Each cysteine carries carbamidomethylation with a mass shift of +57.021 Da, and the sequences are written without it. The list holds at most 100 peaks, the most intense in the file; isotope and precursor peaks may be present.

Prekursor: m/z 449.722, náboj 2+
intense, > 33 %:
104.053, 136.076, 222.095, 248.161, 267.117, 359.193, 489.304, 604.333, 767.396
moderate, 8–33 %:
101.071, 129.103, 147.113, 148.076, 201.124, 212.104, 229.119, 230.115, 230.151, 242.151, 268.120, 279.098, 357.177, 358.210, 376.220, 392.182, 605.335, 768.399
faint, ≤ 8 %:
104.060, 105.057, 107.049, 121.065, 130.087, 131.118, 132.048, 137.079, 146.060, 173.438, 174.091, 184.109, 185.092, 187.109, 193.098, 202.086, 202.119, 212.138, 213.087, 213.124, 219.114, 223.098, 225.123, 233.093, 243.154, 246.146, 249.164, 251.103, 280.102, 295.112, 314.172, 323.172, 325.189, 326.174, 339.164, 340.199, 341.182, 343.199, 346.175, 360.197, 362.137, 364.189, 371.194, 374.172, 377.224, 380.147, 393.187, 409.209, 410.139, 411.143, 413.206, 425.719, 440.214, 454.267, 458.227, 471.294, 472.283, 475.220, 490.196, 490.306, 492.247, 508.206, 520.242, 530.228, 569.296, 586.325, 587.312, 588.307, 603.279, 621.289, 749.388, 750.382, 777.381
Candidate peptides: {"MYDIQTK": "99%"}
Modifications: none
Calculated monoisotopic mass: 897.4266 Da
Matched intensity: 80%
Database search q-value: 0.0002
Observed mass: 897.429 Da
Order not fixed by the main ion series: none
Fragment ions: 147.113 y1, 248.161 y2, 376.220 y3, 489.304 y4, 604.333 y5, 767.396 y6, 295.112 b2, 410.139 b3, 129.103 y1-H2O, 130.087 y1-NH3, 230.151 y2-H2O, 358.210 y3-H2O, 359.193 y3-NH3, 471.294 y4-H2O, 586.325 y5-H2O, 749.388 y6-H2O, 267.117 a2, 201.124 int(DI-CO), 202.119 int(QT-CO), 212.104 int(QT-H2O), 229.119 int(DI), 230.115 int(QT), 242.151 int(IQ), 251.103 int(YD-CO), 279.098 int(YD), 325.189 int(IQT-H2O), 343.199 int(IQT), 357.177 int(DIQ), 392.182 int(YDI), 458.227 int(DIQT), 520.242 int(YDIQ), 101.071 Imm-Q, 104.053 Imm-M, 136.076 Imm-Y, 105.057 Imm-M 13C, 137.079 Imm-Y 13C, 243.154 int(IQ) 13C, 249.164 y2 13C, 268.120 a2 13C, 280.102 int(YD) 13C, 360.197 y3-NH3 13C, 377.224 y3 13C, 393.187 int(YDI) 13C, 411.143 b3 13C, 490.306 y4 13C, 605.335 y5 13C, 768.399 y6 13C

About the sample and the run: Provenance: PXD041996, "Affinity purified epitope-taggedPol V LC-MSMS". Organism of origin: Arabidopsis thaliana. Experimental condition: strain: T87 cell line; material: cultured cells; genotype: stably expressing 3xFLAG-10xHis-NRPE1 and GFP; extract: anti-FLAG affinity purified Pol V complex; medium: JPL3 medium. The digestion used trypsin. These are HCD spectra acquired on Q Exactive.